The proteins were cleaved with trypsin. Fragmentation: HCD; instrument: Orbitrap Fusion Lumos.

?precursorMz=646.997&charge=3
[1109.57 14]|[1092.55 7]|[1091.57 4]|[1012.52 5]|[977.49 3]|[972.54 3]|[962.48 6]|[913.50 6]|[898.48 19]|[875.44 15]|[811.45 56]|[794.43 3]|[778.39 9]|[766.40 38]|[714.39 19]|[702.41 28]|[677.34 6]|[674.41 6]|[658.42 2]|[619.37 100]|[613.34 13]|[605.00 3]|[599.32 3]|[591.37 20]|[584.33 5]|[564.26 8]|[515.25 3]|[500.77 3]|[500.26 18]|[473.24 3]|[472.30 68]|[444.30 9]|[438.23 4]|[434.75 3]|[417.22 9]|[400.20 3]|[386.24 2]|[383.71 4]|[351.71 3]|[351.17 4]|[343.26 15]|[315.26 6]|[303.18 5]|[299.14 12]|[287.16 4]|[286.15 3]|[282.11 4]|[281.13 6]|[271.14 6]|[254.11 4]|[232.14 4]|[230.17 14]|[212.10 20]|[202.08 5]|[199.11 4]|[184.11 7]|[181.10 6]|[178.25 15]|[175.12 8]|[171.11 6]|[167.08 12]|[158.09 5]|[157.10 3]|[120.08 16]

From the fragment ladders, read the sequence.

A neutral mass of 1937.969 Da follows from the precursor at m/z 646.997 with charge 3+.

y series, reading in from the C-terminus, initial value water plus a proton (19.018):
y1 175.12: +156.10 = R
y2 232.14: +57.02 = G
y3 303.18: +71.04 = A
y4 417.22: +114.04 = N
y5 564.26: +147.04 = M(+15.99)
y6 677.34: +113.08 = L/I
y7 778.39: +101.05 = T
y8 875.44: +97.05 = P
y9 962.48: +87.04 = S
From the final y ion to the whole peptide (MH+): 976.50 = residues left unassigned

b-ion ladder, read starting at the N-terminus, from a single proton (1.007):
b1 343.26: +342.25 = L/I with the terminal +229.16
b2 472.30: +129.04 = E
b3 619.37: +147.07 = F
b4 766.40: +147.03 = M(+15.99)
b6 977.49: +211.09 = possibly N + P (order not shown)

The steps fix [TMT6plex]-LEFM[Oxidation](211.09 Da)SPTLM[Oxidation]NAGR, where a mass stands for residues that they leave open. Read L as L or I.

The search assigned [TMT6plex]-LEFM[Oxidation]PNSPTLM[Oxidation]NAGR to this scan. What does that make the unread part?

The gap of 211.09 is PN, calculated 211.096.
The peptide's calculated mass is 1937.954 Da.

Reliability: 99%
Assignments: 120.08 -> imm F, 158.09 -> y1-NH3, 171.11 -> int. PT-CO, 175.12 -> y1, 181.10 -> int. PT-H2O, 184.11 -> int. PN-CO, 199.11 -> int. PT, 202.08 -> int. NS, 212.10 -> int. PN, 230.17 -> tag ion, 232.14 -> y2, 281.13 -> int. PNS-H2O, 286.15 -> y3-NH3, 299.14 -> int. PNS, 303.18 -> y3, 315.26 -> a1, 343.26 -> b1, 400.20 -> y4-NH3, 417.22 -> y4, 438.23 -> y8 2+, 444.30 -> a2, 472.30 -> b2, 500.26 -> y5-CH4SO, 564.26 -> y5, 591.37 -> a3, 613.34 -> y6-CH4SO, 619.37 -> b3, 677.34 -> y6, 702.41 -> b4-CH4SO, 714.39 -> y7-CH4SO, 766.40 -> b4, 778.39 -> y7, 811.45 -> y8-CH4SO, 875.44 -> y8, 898.48 -> y9-CH4SO, 913.50 -> b6-CH4SO, 962.48 -> y9, 977.49 -> b6, 1012.52 -> y10-CH4SO, 1109.57 -> y11-CH4SO